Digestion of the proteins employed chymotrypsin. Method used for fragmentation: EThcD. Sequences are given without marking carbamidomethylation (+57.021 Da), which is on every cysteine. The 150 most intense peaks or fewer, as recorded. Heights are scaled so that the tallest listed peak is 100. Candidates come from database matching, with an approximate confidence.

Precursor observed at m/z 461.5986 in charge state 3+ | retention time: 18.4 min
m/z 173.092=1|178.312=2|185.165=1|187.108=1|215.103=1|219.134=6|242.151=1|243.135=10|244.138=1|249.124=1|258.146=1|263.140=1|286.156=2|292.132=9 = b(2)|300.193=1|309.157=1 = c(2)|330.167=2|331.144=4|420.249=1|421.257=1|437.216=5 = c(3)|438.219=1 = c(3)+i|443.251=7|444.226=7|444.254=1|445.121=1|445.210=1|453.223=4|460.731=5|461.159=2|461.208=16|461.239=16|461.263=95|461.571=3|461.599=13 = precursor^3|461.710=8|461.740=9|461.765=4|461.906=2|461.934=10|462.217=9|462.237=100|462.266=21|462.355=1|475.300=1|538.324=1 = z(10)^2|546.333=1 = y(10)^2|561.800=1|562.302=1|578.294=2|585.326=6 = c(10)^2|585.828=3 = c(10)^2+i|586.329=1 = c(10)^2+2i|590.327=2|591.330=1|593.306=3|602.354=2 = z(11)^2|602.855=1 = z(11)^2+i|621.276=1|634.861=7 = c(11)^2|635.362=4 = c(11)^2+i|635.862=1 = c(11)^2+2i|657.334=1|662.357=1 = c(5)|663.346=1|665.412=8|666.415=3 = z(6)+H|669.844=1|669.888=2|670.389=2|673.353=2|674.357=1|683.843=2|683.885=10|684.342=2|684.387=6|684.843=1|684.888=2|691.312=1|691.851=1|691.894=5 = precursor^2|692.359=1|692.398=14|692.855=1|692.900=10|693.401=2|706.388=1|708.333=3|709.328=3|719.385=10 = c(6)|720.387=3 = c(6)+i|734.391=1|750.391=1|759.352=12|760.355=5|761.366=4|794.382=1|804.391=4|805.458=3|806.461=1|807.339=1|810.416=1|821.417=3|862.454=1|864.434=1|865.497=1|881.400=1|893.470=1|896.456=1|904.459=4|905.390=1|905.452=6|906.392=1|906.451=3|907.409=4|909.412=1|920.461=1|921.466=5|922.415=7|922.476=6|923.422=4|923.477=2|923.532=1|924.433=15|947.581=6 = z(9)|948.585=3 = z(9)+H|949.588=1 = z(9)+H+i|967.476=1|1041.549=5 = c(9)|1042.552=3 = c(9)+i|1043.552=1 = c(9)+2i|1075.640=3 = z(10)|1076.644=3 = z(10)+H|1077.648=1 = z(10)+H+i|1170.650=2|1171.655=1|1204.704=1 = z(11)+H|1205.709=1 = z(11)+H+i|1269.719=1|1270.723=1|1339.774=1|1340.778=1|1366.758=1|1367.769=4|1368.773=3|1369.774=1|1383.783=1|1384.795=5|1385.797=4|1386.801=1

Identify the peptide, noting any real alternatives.
YQQKPGQPPKVL
Certainty: 0.99
Other contenders: none found

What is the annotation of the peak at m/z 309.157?
At m/z 309.157 the ion is c(2), which denotes the first 2 residues (YQ), charge 1+.